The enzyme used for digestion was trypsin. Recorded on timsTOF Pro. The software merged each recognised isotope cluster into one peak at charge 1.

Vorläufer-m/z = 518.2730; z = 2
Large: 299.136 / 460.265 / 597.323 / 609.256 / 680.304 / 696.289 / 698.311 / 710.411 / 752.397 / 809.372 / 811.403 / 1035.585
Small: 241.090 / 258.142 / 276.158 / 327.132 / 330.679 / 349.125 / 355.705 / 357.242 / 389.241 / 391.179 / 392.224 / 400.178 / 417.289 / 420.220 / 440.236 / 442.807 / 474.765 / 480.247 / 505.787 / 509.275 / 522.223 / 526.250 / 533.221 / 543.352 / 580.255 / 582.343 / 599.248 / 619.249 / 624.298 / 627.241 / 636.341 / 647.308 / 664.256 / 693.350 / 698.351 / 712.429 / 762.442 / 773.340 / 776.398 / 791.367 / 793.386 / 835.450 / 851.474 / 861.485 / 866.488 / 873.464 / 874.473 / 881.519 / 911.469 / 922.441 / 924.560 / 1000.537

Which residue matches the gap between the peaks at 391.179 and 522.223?
For a gap of 131.044, the match is methionine (M), with residue mass 131.040.

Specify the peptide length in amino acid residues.
9 residues in total.

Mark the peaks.
* 276.158 = y2
* 391.179 = y3
* 522.223 = y4
* 609.256 = y5
* 696.289 = y6
* 809.372 = y7
* 258.142 = y2-H2O
* 791.367 = y7-H2O

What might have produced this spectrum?
LLLSSMDEK (confidence 0.99)

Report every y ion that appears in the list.
y2, y3, y4, y5, y6 and y7.

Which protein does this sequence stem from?
Integrin alpha-9 (ITGA9, Q13797), residues 635 to 643.

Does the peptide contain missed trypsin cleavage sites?
It has none.

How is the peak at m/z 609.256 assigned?
The ion y5 accounts for m/z 609.256: the last 5 residues (SMDEK), charge 1+.